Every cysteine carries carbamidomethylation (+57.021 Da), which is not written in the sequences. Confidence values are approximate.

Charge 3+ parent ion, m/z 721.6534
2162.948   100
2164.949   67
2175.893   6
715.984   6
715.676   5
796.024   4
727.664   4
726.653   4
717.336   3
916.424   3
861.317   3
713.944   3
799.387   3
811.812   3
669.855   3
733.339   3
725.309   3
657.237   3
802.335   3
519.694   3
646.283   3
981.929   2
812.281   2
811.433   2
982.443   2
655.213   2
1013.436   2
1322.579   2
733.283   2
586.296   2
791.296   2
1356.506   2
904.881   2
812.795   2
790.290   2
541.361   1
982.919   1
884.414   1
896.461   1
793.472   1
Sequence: TVIKVHDGPCEHSSDESEH (0.90)
Mods: only the fixed ones | Molecular formula: C88H135N27O35S | Error: +2.3 ppm | Bonds covered: 6 of 18 | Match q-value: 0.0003 | Protein: Serine protease inhibitor Kazal-type 8 (Spink8, Q09TK9) | Protein positions: 87-105 | Stretches of unproven order: T1-V2, I3-K4, H6-D7, P9-H12, S13-H19
Fragment ions: 2162.948 (p+) | 715.984 (p-NH3+++) | 861.317 (y(15)++) | 657.237 (y(11)++) | 519.694 (y(9)-H2O++) | 981.929 (y(17)++) | 790.290 (y(7)+) | 541.361 (b(5)+) | 793.472 (b(7)+)

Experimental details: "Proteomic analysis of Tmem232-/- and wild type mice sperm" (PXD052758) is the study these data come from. Source species: Mus musculus. Sample conditions: material: sperm from caudal epididymis; time: 8 weeks old; multiplexed genotypes: Tmem232 knockout and wild type. The peptides result from digestion with trypsin. Spectrometer: timsTOF Pro. The software merged each recognised isotope cluster into one peak at charge 1.